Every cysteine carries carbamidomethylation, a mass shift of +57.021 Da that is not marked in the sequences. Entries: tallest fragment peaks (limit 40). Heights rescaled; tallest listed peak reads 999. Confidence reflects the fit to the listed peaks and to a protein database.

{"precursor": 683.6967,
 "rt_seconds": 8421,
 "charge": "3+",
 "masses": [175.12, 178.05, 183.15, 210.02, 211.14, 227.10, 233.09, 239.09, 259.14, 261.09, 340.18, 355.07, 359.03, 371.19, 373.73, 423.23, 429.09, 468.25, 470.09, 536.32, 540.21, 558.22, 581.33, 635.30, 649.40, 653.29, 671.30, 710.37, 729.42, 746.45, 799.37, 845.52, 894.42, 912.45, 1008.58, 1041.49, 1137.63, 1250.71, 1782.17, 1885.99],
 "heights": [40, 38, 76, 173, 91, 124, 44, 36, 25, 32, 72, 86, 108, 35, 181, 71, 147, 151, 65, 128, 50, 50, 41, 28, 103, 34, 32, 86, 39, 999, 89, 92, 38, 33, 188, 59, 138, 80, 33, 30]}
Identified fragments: 175.12 = y1+ +R; 423.23 = y3+ +FT; 536.32 = y4+ +L; 649.40 = y5+ +L; 746.45 = y6+ +P; 373.73 = y6++; 845.52 = y7+ +V; 1008.58 = y8+ +Y; 1137.63 = y9+ +E; 1250.71 = y10+ +L; 261.09 = b2+ +EM; 558.22 = b5+ +APE; 671.30 = b6+ +L; 799.37 = b7+ +Q; 912.45 = b8+ +L; 1041.49 = b9+ +E; 259.14 = y2-NH3+; 729.42 = y6-NH3+; 540.21 = b5-H2O+; 653.29 = b6-H2O+; 233.09 = a2+; 183.15 = internal-PL-CO; 211.14 = internal-PL; 227.10 = internal-PE; 340.18 = internal-PEL; 371.19 = internal-ELQ; 468.25 = internal-PELQ; 581.33 = internal-PELQL; 710.37 = internal-PELQLE
Putative peptide: EMAPELQLEYVPLLFTR
Posterior probability: 0.99
Modifications: none
Calculated monoisotopic mass: 2048.0652 Da
Intensity explained: 80%
Bonds covered: 12 of 16
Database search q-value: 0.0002
Order not shown by the fragments: E1-M2, A3-E5, F15-T16

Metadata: Organisms in this study: Leishmania tarentolae and Trypanosoma cruzi cruzi. Peptides were generated by digestion with trypsin. These spectra were measured on Q Exactive.